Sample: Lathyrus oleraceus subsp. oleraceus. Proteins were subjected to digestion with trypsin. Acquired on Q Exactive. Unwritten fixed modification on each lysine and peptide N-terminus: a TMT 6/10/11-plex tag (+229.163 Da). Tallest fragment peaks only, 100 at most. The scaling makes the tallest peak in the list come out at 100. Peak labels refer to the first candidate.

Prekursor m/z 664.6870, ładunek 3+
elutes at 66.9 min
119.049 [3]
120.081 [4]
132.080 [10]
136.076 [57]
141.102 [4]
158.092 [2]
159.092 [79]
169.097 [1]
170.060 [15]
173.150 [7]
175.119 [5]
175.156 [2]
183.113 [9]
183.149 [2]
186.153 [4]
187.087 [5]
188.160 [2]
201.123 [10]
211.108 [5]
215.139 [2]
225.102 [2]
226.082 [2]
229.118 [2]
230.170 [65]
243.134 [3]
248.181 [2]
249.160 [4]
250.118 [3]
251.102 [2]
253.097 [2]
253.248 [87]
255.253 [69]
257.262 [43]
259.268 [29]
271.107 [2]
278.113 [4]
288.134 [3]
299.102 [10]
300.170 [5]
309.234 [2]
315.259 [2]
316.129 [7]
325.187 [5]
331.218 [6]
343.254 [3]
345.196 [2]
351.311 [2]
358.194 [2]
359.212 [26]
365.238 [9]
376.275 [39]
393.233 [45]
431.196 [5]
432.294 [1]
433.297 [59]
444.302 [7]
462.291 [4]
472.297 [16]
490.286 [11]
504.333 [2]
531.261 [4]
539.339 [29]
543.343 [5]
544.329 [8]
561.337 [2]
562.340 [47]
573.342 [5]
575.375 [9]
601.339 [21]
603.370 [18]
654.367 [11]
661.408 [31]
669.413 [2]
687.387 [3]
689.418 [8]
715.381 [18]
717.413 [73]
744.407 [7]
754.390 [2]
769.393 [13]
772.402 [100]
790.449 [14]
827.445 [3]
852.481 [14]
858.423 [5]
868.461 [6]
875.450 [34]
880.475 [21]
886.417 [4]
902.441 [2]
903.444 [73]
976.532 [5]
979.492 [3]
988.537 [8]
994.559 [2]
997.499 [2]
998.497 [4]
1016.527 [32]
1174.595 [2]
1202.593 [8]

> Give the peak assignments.
376.28: y1
433.30: y2
562.34: y3
661.41: y4
790.45: y5
976.53: y6
359.21: b1
472.30: b2
601.34: b3
715.38: b4
772.40: b5
903.44: b6
1016.53: b7
544.33: y3-H2O
754.39: b5-H2O
886.42: b6-NH3
331.22: a1
444.30: a2
573.34: a3
687.39: a4
744.41: a5
875.45: a6
988.54: a7
201.12: internal EV-CO
211.11: internal EV-H2O
215.14: internal IE-CO
229.12: internal EV
243.13: internal IE
288.13: internal WE-CO
300.17: internal LW
316.13: internal WE
159.09: W immonium
230.17: cleaved tag

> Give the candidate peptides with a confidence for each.
EIENGMLWEVEGK, probability 99%
Looks chimeric with: YPINYIEVDDYK (3+, m/z 664.02): b2 490.29, y2 539.34, b3 603.37, y3 654.37, b4 717.41, y4 769.39, y5 868.46, b5 880.48, y6 997.50